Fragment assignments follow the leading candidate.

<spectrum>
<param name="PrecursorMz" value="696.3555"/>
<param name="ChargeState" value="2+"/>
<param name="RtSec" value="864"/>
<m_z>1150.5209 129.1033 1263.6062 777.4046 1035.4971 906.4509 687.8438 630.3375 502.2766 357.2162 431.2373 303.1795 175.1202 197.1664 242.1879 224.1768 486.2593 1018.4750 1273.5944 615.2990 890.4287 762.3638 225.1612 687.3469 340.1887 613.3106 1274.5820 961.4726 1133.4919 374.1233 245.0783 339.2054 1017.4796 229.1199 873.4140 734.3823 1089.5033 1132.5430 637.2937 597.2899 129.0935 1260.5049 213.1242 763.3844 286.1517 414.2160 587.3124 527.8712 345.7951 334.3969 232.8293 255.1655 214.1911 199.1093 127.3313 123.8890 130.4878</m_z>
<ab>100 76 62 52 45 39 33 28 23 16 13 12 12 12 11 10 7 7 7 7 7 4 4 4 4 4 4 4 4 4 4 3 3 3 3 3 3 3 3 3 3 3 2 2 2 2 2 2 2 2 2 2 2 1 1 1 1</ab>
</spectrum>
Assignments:
175.12	y1
214.19	a2
224.18	b2-H2O
225.16	b2-NH3
229.12	int. LD
242.19	b2
245.08	int. DE
286.15	y2-NH3
303.18	y2
339.21	b3-H2O
340.19	b3-NH3
357.22	b3
374.12	int. DEE
414.22	y3-NH3
431.24	y3
486.26	b4
502.28	y4
597.29	b5-H2O
613.31	y5-NH3
615.30	b5
630.34	y5
687.35	prec-H2O^2+
687.84	prec-NH3^2+
734.38	a6
762.36	b6
777.40	y6
873.41	b7-NH3
890.43	b7
906.45	y7
961.47	b8
1017.48	y8-H2O
1018.48	y8-NH3
1035.50	y8
1133.49	y9-NH3
1150.52	y9
1263.61	y10
Call: KLDEEFQAQQR, 99%
Mods: none
Monoisotopic mass: 1390.6841 Da
Bonds covered: 10 of 10
Organism: Homo sapiens
Observed mass: 1390.696 Da
Order taken from the database: none

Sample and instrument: Sample: Homo sapiens. The protease here was trypsin. Fragmentation used: HCD.